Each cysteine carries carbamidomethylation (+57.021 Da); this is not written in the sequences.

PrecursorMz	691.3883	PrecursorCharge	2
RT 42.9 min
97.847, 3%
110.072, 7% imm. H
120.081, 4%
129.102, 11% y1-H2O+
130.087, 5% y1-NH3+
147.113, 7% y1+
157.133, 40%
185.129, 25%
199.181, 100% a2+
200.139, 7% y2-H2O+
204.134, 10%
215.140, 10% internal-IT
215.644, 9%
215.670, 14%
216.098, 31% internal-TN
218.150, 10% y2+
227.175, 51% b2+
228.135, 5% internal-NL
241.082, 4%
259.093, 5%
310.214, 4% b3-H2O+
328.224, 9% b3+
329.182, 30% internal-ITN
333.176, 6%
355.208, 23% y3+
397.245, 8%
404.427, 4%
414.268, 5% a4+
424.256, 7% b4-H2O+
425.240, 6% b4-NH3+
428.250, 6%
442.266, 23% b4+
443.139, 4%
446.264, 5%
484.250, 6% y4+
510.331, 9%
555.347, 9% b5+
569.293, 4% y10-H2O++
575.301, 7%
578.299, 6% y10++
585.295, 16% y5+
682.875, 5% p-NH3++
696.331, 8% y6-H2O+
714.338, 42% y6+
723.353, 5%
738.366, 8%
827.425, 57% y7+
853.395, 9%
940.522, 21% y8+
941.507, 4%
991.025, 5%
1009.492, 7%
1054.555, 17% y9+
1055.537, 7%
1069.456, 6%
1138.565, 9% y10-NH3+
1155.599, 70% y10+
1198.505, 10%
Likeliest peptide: IITNLIETEHAK
Probability: 99%
Modifications: none
Formula: C61H104N16O20
Calculated mass: 1380.7613 Da
Precursor mass error: +0.6 ppm
Cleavages seen: 10 of 11
Taxon: Saccharomyces cerevisiae
Precursor neutral mass: 1380.762 Da
Residues whose order the peaks leave open: none

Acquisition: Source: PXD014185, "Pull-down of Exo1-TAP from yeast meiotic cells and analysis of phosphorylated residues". The sample was prepared from Saccharomyces cerevisiae. TAP pull-down on IgG magnetic beads with benzonase, SDS-PAGE, Exo1-TAP band excised, in-gel trypsin/LysC digestion; nanoLC C18 91 min gradient, Q Exactive HF-X, top20 HCD DDA. Sample conditions: strain: VBD2070; material: meiotic cells; genotype: ndt80 deletion, Exo1-TAP, inducible CDC5; treatment: CDC5 induction; time: 8 h 15 min in meiosis (1 h 15 min after CDC5 induction); medium: sporulation medium; extract: Exo1-TAP pull-down, excised gel band. Digested with trypsin. Acquired on Q Exactive HF-X with HCD.